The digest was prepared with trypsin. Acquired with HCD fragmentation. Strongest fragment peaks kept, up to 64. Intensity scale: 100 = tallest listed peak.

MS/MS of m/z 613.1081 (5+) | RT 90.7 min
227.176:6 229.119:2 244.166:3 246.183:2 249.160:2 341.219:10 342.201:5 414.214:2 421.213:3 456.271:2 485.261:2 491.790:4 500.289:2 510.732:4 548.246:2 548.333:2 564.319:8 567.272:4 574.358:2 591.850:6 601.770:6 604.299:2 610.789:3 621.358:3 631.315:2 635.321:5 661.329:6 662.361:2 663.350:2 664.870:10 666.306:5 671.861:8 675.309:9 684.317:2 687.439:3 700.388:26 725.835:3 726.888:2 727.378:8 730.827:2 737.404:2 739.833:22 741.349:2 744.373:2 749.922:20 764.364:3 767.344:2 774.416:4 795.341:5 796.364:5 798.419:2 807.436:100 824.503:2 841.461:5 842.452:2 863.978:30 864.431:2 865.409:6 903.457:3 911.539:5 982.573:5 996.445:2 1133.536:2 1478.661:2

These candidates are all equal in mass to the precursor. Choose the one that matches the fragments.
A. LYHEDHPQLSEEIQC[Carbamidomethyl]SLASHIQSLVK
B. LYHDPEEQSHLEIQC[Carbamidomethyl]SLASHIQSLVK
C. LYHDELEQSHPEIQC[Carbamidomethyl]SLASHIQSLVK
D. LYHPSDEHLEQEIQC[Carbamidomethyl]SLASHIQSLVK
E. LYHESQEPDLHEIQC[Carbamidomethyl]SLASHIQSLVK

LYHEDHPQLSEEIQC[Carbamidomethyl]SLASHIQSLVK, candidate A. Matching the b and y ions to the spectrum gives 21 for A, 16 for B, 16 for C, 16 for D and 16 for E.

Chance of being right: 99%
Fragment assignments:
246.183: y2
249.160: a2
414.214: b3
456.271: y8²⁺
491.790: y9²⁺
510.732: b8²⁺
548.333: y10²⁺
567.272: b9²⁺
574.358: y5
591.850: y11²⁺
610.789: b10²⁺
663.350: y12-NH3²⁺
666.306: b11-H2O²⁺
671.861: y12²⁺
675.309: b11²⁺
687.439: y6
726.888: y13-H2O²⁺
727.378: y13-NH3²⁺
730.827: b12-H2O²⁺
739.833: b12²⁺
795.341: b6
796.364: b13²⁺
824.503: y7
911.539: y8
982.573: y9
1133.536: b9
1478.661: b12